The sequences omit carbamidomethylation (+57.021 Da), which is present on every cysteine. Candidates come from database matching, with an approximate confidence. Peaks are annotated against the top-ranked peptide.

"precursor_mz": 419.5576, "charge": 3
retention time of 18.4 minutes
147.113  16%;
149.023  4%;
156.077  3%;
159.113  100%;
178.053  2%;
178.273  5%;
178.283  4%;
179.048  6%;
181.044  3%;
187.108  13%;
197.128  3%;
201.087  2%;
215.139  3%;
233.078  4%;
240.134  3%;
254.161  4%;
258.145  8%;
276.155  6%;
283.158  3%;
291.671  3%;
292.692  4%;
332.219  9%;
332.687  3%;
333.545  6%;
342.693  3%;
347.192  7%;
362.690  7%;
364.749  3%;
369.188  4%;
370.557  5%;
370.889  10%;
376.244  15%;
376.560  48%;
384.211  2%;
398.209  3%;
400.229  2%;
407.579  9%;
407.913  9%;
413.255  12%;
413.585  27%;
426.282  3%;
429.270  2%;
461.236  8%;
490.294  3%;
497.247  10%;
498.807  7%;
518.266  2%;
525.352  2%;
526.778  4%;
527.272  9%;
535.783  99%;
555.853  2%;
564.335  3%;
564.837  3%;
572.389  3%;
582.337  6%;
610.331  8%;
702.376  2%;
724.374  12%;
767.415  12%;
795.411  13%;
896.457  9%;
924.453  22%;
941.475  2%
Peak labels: 147.113 is y1 +K, 276.155 is y2 +E, 347.192 is y3 +A, 461.236 is y4 +N, 702.376 is y6 +QI, 535.783 is y9++ +PRD, 187.108 is b2 +SV, 258.145 is y2-H2O, 526.778 is y9-H2O++, 527.272 is y9-NH3++, 159.113 is a2, 197.128 is internal VP, 201.087 is internal AE, 254.161 is internal PR, 369.188 is internal PRD, 497.247 is internal PRDQ, 610.331 is internal PRDQI, 724.374 is internal PRDQIN
Proposed sequence: SVPRDQINAEK, very high
Modified residues: none | Explained intensity: 50% | Bond coverage: 6 of 10 | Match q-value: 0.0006 | From protein: Zinc finger protein 638 (ZNF638, Q14966) | Organism: Homo sapiens | Neutral mass: 1255.651 Da

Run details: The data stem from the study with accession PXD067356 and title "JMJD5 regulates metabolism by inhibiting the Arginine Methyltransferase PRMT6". Species listed for the study: Homo sapiens and Mus musculus. The sample: genotype: JMJD5 wild type. Enzyme used for proteolysis: trypsin. The instrument in this experiment was Orbitrap Fusion Lumos; ions were fragmented by HCD.